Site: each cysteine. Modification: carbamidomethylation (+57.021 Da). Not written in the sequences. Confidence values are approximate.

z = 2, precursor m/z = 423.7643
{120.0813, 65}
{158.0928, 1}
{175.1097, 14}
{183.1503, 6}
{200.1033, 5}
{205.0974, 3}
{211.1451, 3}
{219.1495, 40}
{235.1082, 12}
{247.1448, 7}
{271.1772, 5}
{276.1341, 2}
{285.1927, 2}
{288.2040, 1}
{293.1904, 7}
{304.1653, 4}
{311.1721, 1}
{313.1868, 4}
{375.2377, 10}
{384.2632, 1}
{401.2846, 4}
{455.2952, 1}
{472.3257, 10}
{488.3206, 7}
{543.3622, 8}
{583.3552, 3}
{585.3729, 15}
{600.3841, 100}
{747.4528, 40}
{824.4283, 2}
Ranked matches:
1. VFGAALLR	99%
PTMs: none
Error: +2.0 ppm
Intensity explained: 79%
Backbone bonds with an ion: 6 of 7
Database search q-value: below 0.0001
Source protein: Cytidine/deoxycytidylate deaminase family protein (BruAb2_0566, Q578F1)
Organism: Brucella abortus
Measured neutral mass: 845.514 Da
Stretches of unproven order: L7-R8
Marked peaks: 288.2040 [y2] | 401.2846 [y3] | 472.3257 [y4] | 543.3622 [y5] | 600.3841 [y6] | 747.4528 [y7] | 247.1448 [b2] | 304.1653 [b3] | 158.0928 [y1-NH3] | 271.1772 [y2-NH3] | 384.2632 [y3-NH3] | 455.2952 [y4-NH3] | 583.3552 [y6-NH3] | 219.1495 [a2] | 200.1033 [internal GAA] | 205.0974 [internal FG] | 276.1341 [internal FGA] | 313.1868 [internal GAAL] | 120.0813 [Imm-F]

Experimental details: The sample comes from Brucella abortus. Recorded for this sample: strain: 104-M; material: cells. Peptides were generated by digestion with trypsin. The peptides were measured on Q Exactive.